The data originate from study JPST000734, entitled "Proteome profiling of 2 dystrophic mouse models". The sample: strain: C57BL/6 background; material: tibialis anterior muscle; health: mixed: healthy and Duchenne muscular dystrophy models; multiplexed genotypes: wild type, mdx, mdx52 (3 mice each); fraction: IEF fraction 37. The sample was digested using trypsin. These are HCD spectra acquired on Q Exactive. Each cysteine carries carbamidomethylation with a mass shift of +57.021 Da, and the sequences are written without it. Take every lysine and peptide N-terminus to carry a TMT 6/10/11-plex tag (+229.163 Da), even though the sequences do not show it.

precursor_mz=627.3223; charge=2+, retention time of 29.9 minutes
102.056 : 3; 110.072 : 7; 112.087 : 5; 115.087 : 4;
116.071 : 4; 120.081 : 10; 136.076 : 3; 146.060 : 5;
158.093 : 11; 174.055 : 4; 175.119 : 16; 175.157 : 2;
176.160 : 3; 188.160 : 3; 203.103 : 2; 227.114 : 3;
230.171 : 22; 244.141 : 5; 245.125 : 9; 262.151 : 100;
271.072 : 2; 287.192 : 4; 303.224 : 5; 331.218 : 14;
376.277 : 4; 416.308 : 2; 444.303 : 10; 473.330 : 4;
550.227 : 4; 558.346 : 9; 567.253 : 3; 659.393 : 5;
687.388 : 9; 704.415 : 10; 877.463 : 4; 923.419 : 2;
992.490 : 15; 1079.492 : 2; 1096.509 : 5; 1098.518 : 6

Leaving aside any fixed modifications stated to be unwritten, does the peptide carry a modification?
Modified: yes (oxidation to kynurenine on W5).

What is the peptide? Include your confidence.
1) TLNEW[Trp->Kynurenin]DSR: 90%

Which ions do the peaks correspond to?
y(1) +R (175.12), y(2) +S (262.15), y(4) +W[Trp->Kynurenin]D (567.25), y(7) +LNE (923.42), b(1) +T (331.22), b(2) +L (444.30), b(3) +N (558.35), b(4) +E (687.39), b(5) +W[Trp->Kynurenin] (877.46), b(6) +D (992.49), y(1)-17 (158.09), y(2)-18 (244.14), y(2)-17 (245.13), y(4)-17 (550.23), a(1) (303.22), a(2) (416.31), a(4) (659.39), Imm-E (102.06), Imm-R-17 (112.09), intact tag (230.17)

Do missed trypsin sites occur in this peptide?
None.

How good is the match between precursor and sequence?
We calculate m/z 627.3198, so the error is +4.0 ppm.